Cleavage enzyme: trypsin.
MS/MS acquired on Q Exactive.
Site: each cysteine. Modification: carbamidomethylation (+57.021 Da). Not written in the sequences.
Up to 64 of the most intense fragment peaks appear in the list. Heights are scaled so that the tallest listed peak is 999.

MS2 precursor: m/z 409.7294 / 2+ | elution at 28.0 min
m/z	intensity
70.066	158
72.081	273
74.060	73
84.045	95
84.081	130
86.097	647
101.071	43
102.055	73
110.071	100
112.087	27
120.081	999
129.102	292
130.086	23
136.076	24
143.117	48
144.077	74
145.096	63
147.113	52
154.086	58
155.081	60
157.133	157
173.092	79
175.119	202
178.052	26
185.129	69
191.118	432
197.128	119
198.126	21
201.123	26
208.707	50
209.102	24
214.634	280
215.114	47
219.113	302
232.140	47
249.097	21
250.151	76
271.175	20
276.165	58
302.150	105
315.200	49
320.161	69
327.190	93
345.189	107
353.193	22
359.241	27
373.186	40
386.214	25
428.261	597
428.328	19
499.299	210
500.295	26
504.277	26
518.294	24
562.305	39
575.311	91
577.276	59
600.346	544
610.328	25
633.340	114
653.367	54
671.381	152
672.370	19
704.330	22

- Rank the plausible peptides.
  FATAPVGR (confidence 0.99)

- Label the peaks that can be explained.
  175.119 (y1); 232.140 (y2); 428.261 (y4); 214.634 (y4++); 499.299 (y5); 250.151 (y5++); 600.346 (y6); 671.381 (y7); 219.113 (b2); 320.161 (b3); 215.114 (y2-NH3); 653.367 (y7-H2O); 327.190 (y7-H2O++); 302.150 (b3-H2O); 373.186 (b4-H2O); 191.118 (a2); 145.096 (int(AT-CO)); 155.081 (int(AT-H2O)); 173.092 (int(AT)); 197.128 (int(PV)); 70.066 (P immonium); 72.081 (V immonium); 74.060 (T immonium); 112.087 (R-NH3 immonium); 120.081 (F immonium)

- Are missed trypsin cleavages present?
  Count: 0.

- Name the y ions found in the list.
  y1, y2, y4, y5, y6 and y7.